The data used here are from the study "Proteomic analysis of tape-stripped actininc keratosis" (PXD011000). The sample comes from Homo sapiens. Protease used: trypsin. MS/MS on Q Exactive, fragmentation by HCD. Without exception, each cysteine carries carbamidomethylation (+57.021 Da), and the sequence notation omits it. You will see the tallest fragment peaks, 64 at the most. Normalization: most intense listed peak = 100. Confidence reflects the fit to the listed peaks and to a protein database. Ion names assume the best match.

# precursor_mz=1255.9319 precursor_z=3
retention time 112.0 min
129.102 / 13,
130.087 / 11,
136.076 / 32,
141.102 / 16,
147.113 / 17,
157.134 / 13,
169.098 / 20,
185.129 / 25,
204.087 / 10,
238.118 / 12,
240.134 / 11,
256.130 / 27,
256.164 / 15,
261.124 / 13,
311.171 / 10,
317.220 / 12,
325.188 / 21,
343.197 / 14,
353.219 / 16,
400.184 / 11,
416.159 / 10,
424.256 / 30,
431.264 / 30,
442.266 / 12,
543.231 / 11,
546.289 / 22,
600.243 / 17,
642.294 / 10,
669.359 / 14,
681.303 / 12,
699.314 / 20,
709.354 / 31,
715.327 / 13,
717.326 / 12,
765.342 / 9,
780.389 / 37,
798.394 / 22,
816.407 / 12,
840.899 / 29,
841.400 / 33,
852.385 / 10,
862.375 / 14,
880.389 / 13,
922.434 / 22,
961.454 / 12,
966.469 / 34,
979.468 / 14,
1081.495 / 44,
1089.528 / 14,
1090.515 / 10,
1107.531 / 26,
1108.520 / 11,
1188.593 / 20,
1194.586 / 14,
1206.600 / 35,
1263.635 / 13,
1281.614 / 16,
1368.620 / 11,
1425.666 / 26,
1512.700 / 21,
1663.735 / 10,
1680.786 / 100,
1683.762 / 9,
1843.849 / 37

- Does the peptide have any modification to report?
  Negative.

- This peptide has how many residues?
  Residue count: 36.

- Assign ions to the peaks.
  y16: 1680.786
y9: 1081.495
y7: 780.389
y17: 1843.849
b12: 1206.600
y8: 966.469
y16²⁺ iso1: 841.400
immonium Y: 136.076
y6: 709.354
b5-H2O: 424.256
y4: 431.264
y16²⁺: 840.899
internal-GPT: 256.130
b11: 1107.531
y13: 1425.666
b2: 185.129
y17²⁺: 922.434
y5: 546.289
b9-H2O: 798.394
b4-H2O: 325.188
y14: 1512.700
b12-H2O: 1188.593
internal-PA: 169.098
y1: 147.113
internal-PA-CO: 141.102
y11: 1281.614
b3: 256.164
b4: 343.197
y10: 1194.586
b10: 979.468
b11-H2O: 1089.528
b8-H2O: 669.359
internal-YP: 261.124
a2: 157.134
b13: 1263.635
y1-H2O: 129.102
b5: 442.266
b9: 816.407
y3: 317.220
b10-H2O: 961.454
internal-GPT-H2O: 238.118
internal-DNGI: 400.184
y1-NH3: 130.087
internal-GPTC: 416.159
b11-NH3: 1090.515

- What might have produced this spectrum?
  ALASVSGTEYQVGPTCTTVYPASGSSIDWAYDNGIK (confident, 99%)

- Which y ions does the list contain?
  y1, y3, y4, y5, y6, y7, y8, y9, y10, y11, y13, y14, y16 and y17.

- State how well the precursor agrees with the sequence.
  Theoretical m/z = 1255.9245, thus error = +5.9 ppm.

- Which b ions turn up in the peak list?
  b2, b3, b4, b5, b9, b10, b11, b12 and b13.